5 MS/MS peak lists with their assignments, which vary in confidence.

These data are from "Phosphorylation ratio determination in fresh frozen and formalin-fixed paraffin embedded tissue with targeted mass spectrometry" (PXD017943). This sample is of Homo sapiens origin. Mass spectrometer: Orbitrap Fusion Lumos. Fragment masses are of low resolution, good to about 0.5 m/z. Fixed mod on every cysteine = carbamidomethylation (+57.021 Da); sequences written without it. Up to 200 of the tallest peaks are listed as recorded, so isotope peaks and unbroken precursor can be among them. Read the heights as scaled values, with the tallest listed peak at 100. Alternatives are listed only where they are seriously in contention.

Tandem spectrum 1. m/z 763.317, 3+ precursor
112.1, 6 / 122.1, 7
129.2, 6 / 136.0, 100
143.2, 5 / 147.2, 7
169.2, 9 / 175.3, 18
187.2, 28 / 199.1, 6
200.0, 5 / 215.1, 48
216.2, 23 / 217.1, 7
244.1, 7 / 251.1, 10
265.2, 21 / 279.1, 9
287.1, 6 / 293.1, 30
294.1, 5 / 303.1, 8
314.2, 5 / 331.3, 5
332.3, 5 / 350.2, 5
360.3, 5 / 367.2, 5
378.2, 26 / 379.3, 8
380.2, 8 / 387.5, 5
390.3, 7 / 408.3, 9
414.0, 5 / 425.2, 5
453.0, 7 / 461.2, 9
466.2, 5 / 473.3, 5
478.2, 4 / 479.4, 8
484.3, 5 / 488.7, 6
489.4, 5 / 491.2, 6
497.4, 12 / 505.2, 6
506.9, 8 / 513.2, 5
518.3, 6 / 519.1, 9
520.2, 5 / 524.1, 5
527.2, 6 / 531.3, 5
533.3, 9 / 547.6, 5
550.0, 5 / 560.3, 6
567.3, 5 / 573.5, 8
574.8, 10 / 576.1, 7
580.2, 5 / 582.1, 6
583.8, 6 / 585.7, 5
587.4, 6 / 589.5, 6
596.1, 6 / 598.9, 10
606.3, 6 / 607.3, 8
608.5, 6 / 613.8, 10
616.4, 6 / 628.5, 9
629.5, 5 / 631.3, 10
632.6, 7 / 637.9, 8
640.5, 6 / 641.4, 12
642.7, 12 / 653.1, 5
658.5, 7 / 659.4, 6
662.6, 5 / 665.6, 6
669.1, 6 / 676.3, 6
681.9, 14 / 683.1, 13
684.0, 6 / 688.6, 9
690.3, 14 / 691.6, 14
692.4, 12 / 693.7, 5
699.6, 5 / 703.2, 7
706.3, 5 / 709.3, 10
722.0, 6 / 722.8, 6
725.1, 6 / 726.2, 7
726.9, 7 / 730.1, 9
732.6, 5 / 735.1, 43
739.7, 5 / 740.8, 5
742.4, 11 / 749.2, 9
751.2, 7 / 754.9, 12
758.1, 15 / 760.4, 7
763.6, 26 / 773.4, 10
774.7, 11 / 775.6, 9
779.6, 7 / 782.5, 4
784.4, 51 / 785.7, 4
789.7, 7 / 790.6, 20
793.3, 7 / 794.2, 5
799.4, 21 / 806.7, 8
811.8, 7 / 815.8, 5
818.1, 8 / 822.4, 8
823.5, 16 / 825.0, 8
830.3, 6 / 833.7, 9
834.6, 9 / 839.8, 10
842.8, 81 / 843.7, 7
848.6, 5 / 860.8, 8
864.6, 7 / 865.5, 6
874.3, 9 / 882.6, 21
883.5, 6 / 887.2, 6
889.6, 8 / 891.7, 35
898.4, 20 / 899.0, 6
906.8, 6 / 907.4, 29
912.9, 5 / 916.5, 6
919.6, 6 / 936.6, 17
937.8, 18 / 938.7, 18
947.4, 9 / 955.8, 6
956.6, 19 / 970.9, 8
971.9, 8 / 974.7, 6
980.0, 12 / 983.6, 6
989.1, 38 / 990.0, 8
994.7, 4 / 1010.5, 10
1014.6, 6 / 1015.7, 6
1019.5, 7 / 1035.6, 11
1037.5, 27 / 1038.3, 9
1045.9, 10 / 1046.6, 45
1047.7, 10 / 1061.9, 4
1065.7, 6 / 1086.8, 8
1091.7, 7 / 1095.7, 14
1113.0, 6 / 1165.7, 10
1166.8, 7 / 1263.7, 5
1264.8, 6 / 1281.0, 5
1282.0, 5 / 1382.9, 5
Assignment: VDYESQSTDTQNFSS[Phospho]ESKR (0.45); alternatively VDYESQSTDTQNFS[Phospho]SESKR (0.45); alternatively VDYESQSTDTQNFSSES[Phospho]KR (0.05)
Protein match: Insulin-like growth factor-binding protein 3 (IGFBP3, P17936)
Labelled peaks for the leading candidate: 136.0: imm. Y, 175.3: y1, 187.2: a2, 215.1: b2, 303.1: y2, 378.2: b3, 379.3: b3 13C, 390.3: y3, 637.9: y16+++, 735.1: y13-H3PO4++, 773.4: y6, 822.4: y7-H3PO4, 842.8: y15-H3PO4++, 891.7: y15++, 936.6: y8-H3PO4, 1037.5: y17++, 1263.7: y10

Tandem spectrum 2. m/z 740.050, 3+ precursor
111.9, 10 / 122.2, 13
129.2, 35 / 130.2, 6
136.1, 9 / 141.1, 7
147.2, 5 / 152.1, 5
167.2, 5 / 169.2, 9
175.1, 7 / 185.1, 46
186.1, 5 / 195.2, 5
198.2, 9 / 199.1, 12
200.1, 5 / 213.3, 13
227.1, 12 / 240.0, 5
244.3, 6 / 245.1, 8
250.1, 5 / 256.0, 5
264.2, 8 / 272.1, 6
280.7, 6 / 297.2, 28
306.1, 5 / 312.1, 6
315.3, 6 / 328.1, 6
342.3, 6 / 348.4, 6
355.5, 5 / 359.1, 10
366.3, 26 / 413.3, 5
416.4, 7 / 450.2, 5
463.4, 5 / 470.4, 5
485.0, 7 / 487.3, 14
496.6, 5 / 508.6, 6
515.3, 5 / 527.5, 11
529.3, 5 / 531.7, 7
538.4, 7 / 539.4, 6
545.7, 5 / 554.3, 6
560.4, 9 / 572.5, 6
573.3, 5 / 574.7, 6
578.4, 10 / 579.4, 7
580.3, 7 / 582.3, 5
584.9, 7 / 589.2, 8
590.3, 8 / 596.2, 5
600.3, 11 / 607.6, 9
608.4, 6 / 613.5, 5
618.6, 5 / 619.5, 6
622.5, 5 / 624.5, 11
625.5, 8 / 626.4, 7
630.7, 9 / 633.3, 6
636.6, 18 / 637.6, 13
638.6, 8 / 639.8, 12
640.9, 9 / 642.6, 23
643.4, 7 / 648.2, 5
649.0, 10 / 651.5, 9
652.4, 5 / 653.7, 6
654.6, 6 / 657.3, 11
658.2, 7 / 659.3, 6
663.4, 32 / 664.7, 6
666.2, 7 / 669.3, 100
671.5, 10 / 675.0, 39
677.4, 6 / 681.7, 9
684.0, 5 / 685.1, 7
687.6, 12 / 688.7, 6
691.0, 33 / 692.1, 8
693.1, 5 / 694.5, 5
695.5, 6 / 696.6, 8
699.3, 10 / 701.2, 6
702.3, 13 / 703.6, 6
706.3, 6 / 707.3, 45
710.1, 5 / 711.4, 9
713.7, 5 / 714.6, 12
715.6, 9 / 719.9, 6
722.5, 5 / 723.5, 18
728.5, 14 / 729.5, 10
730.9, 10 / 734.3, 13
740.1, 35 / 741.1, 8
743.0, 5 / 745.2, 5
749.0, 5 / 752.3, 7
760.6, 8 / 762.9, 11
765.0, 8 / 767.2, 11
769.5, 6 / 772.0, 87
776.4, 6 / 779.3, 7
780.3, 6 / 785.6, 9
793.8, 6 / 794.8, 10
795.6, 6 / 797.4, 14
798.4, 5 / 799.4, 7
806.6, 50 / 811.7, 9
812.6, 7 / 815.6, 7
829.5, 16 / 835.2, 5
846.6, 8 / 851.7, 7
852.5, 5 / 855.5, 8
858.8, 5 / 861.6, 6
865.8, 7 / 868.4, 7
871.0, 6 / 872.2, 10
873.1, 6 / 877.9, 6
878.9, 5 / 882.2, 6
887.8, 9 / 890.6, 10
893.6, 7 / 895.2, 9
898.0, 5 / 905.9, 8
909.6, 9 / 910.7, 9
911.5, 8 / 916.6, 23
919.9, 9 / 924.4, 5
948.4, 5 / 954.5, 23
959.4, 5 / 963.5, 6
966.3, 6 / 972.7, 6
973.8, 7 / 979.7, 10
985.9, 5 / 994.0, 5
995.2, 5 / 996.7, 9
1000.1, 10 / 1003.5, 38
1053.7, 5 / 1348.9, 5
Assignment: VIPAKS[Phospho]PPPPTHSTQLGAPSR (0.99)
Bond coverage: 11 of 20
Protein match: Myocyte-specific enhancer factor 2D (MEF2D, Q14814)
Order taken from the database: V1-I2, P3-S6, P9-T11, A18-R21
Labelled peaks: 185.1: a2, 195.2: b2-H2O, 213.3: b2, 487.3: y5, 527.5: y10++, 600.3: y6, 675.0: y13++, 723.5: y14++, 728.5: y7, 734.3: prec-H2O+++, 772.0: y15++, 806.6: y16-H3PO4++, 829.5: y8, 895.2: b17++, 916.6: y9, 973.8: b20-H3PO4++, 1003.5: y19++, 1053.7: y10

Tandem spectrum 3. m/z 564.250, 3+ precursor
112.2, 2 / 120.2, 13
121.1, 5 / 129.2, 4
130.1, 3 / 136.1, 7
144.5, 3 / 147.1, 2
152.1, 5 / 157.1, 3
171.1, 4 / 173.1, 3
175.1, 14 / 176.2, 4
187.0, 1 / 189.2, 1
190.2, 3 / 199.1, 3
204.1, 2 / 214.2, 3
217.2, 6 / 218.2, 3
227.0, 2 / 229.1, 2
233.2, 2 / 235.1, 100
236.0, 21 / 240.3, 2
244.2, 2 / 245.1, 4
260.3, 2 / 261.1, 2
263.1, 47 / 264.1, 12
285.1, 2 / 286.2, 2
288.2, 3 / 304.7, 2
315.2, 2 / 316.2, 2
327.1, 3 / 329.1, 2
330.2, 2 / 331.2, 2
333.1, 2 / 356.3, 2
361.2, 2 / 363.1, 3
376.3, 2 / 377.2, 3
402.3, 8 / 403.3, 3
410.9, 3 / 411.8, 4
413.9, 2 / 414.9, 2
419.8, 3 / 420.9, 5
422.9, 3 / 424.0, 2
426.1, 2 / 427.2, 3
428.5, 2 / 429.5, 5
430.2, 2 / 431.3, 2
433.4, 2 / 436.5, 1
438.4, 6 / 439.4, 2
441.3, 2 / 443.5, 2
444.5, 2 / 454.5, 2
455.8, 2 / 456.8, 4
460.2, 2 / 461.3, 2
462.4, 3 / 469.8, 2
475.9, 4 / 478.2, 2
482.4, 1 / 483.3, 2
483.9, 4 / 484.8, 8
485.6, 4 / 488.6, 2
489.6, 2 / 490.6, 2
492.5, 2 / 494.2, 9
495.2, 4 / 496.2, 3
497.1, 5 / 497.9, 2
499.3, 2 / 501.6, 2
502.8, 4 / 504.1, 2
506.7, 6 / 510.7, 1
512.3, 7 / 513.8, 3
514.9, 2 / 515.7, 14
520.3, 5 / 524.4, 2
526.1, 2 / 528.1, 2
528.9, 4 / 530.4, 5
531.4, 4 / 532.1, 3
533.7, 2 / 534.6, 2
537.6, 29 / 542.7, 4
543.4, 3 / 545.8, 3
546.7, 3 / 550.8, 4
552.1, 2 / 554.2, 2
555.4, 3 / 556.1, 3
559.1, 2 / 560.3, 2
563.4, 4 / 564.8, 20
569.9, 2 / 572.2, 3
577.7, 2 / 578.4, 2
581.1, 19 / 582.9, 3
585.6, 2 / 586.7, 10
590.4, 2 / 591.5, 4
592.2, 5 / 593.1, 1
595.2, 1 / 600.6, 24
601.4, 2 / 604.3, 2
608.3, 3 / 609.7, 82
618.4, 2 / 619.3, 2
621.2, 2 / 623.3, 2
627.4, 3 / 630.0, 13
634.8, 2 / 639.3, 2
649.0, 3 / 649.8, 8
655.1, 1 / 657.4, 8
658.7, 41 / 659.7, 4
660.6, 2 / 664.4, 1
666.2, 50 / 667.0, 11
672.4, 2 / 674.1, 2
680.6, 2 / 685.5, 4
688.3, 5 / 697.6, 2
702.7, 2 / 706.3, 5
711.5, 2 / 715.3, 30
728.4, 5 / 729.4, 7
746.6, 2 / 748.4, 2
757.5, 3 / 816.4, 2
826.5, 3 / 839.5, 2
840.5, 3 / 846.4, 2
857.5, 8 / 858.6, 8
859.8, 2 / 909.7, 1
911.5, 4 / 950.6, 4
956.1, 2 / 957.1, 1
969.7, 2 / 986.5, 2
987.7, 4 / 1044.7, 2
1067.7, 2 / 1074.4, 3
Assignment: DFLGSSEES[Phospho]EKNLR (0.80); alternatively DFLGSS[Phospho]EESEKNLR (0.15)
Protein match: Lethal(2) giant larvae protein homolog 1 (LLGL1, Q15334)
Labelled peaks for the leading candidate: 120.2: imm. F, 175.1: y1, 235.1: a2, 263.1: b2, 288.2: y2, 376.3: b3, 402.3: y3, 403.3: y3 13C, 494.2: y8-H3PO4++, 520.3: b5, 530.4: y4, 537.6: y9-H3PO4++, 581.1: b10++ or y10-H3PO4++, 586.7: y9++, 609.7: y11-H3PO4++, 630.0: y10++, 658.7: y11++, 666.2: y12-H3PO4++, 728.4: y6-H3PO4, 826.5: y6

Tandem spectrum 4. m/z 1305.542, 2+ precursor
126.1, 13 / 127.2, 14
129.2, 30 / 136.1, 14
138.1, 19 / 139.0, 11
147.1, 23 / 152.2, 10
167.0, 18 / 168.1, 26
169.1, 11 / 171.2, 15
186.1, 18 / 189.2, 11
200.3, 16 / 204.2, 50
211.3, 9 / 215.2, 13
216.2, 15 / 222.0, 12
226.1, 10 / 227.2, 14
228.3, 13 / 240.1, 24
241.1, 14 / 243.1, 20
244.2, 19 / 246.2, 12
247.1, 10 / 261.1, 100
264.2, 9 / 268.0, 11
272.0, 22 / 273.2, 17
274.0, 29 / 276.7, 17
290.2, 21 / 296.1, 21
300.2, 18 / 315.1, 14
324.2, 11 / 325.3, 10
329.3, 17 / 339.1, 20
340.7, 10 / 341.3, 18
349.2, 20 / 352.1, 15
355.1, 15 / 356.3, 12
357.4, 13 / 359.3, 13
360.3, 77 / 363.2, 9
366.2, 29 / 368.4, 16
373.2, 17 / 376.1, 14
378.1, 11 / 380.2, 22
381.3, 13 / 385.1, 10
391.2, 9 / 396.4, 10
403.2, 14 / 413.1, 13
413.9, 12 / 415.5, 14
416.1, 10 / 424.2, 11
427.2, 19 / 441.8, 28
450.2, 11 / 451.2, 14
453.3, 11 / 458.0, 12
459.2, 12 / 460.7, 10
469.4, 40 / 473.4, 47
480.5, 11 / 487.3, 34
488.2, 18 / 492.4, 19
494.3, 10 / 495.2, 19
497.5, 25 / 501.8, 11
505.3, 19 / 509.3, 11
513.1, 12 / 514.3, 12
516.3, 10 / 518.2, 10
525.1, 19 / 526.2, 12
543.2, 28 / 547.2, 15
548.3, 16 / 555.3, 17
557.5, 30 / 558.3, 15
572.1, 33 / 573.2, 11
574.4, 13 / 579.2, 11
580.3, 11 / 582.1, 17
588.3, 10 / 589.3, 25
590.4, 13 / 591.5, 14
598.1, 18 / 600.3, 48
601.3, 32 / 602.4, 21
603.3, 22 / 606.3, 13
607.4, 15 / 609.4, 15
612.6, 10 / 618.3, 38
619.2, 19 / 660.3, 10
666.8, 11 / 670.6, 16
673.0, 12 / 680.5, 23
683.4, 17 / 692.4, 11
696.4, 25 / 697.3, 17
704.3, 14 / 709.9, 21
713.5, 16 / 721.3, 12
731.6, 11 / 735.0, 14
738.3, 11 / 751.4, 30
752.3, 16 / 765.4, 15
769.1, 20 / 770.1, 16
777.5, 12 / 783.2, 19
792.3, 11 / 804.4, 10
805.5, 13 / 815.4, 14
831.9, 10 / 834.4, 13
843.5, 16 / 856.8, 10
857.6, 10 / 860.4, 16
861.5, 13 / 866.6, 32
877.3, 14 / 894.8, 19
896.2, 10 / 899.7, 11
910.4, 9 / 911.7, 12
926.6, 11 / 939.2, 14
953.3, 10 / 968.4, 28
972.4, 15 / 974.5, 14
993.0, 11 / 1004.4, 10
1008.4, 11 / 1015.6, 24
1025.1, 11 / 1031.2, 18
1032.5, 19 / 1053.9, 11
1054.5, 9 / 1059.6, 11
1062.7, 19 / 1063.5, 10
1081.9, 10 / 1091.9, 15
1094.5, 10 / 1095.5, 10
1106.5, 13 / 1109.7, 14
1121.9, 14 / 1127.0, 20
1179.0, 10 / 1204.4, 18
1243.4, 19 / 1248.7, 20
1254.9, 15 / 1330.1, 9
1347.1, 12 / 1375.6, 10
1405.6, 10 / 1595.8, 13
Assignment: ECTNILEGDESDS[Phospho]LTDYDIVGGK (0.45); alternatively ECTNILEGDESDSLT[Phospho]DYDIVGGK (0.40); alternatively ECTNILEGDES[Phospho]DSLTDYDIVGGK (0.15)
Protein match: Dystonin (DST, Q03001)
Labelled peaks for the leading candidate: 129.2: y1-H2O, 136.1: imm. Y, 147.1: y1, 204.2: y2, 261.1: y3, 290.2: b2, 360.3: y4, 363.2: a3, 373.2: b3-H2O, 391.2: b3, 473.4: y5, 487.3: b4-H2O, 505.3: b4, 588.3: y6, 600.3: b5-H2O, 618.3: b5, 619.2: b5 13C, 751.4: y7, 752.3: y7 13C, 843.5: b7-NH3, 860.4: b7, 866.6: y8, 1032.5: b9, 1248.7: b11, 1595.8: y15-H3PO4

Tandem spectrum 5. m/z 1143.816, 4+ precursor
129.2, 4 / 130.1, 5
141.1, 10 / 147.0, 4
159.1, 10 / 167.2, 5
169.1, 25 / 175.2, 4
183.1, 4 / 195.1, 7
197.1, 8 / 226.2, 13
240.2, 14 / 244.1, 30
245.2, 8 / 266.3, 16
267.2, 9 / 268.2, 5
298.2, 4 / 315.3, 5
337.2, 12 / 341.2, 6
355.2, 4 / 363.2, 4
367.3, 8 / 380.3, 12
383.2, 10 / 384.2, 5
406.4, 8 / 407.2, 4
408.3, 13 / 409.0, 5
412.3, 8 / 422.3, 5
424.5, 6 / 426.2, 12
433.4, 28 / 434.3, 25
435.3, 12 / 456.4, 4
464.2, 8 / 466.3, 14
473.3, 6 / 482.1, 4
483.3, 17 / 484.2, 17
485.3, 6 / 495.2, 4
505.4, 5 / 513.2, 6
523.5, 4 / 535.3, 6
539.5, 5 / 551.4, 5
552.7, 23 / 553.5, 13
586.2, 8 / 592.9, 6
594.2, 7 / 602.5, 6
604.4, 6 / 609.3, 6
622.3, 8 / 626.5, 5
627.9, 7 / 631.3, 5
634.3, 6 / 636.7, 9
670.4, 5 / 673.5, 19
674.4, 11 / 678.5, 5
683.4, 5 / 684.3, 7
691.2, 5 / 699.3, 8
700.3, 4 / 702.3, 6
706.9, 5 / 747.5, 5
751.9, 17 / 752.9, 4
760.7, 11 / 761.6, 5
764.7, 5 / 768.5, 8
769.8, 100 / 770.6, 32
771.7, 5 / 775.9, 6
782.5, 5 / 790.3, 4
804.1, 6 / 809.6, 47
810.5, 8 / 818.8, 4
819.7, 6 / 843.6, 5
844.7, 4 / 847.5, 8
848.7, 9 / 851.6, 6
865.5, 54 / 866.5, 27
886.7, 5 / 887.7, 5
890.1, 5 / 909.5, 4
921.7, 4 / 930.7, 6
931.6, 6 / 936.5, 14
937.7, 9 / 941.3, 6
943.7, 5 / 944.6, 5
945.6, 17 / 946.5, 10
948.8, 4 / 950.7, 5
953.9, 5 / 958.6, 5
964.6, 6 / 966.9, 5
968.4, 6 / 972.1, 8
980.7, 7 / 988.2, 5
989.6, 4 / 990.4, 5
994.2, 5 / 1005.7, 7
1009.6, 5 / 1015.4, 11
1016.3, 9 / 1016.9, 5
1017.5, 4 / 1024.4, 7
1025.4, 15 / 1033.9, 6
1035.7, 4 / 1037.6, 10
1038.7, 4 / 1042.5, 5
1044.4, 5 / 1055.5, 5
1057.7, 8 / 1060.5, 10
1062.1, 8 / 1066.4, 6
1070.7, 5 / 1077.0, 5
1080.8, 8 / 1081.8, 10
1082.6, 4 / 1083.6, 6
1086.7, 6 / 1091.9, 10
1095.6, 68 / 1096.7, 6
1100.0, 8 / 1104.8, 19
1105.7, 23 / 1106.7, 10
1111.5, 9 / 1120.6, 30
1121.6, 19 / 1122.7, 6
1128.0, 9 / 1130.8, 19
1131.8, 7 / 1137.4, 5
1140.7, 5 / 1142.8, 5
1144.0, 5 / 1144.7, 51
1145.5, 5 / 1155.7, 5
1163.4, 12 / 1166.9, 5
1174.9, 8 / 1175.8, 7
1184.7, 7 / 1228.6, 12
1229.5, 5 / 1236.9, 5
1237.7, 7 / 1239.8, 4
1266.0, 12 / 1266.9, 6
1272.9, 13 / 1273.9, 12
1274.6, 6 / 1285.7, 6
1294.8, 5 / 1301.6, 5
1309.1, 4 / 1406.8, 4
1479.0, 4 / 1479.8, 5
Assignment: none found